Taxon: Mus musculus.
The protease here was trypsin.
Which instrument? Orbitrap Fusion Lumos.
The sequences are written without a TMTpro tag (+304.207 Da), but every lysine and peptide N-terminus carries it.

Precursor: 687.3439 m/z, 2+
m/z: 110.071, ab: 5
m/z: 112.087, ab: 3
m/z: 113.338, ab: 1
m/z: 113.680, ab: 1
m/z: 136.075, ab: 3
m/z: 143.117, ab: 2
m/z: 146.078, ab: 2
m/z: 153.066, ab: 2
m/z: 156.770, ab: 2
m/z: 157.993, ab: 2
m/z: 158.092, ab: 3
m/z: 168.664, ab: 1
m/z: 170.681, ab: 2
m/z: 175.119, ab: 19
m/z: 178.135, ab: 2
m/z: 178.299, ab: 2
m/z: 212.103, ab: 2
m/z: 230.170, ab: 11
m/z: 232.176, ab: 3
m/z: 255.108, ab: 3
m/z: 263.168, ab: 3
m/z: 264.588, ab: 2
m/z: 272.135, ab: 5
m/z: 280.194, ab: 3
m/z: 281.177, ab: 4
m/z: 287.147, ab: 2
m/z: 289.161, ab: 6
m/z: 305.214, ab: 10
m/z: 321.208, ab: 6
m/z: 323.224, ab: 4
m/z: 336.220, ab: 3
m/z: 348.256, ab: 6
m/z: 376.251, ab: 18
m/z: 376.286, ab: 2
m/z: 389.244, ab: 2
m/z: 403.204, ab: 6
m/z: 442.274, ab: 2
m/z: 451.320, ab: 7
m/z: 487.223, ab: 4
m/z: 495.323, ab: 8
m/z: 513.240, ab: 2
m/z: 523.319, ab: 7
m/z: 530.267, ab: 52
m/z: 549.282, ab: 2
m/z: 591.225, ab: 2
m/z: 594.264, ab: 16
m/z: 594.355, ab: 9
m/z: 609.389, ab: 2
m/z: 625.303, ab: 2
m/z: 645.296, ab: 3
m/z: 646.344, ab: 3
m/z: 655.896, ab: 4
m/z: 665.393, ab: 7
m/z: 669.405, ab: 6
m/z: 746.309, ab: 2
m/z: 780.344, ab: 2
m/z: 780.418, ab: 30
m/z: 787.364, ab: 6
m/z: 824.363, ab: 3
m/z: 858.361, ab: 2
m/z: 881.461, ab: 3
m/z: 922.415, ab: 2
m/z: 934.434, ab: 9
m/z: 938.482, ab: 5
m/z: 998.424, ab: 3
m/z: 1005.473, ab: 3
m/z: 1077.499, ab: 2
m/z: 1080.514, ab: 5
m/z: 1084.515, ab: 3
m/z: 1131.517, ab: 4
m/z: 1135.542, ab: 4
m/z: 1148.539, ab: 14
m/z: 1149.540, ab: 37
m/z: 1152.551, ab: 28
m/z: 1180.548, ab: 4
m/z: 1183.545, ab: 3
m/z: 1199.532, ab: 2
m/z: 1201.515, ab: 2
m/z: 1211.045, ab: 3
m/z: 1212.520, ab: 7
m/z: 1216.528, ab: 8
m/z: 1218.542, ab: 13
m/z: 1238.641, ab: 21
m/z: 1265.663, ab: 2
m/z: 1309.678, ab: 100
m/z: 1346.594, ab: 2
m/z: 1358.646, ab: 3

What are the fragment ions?
175.119 [y1], 289.161 [y2], 594.264 [y5], 998.424 [y9], 376.251 [b1], 523.319 [b2], 594.355 [b3], 665.393 [b4], 780.418 [b5], 881.461 [b6], 938.482 [b7], 158.092 [y1-NH3], 272.135 [y2-NH3], 530.267 [y5-CH4SO], 645.296 [y6-CH4SO], 787.364 [y8-CH4SO], 934.434 [y9-CH4SO], 348.256 [a1], 495.323 [a2], 112.087 [imm(R-NH3)], 305.214 [cleaved tag]

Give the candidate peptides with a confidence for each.
AFAADTGM[Oxidation]NR (0.99)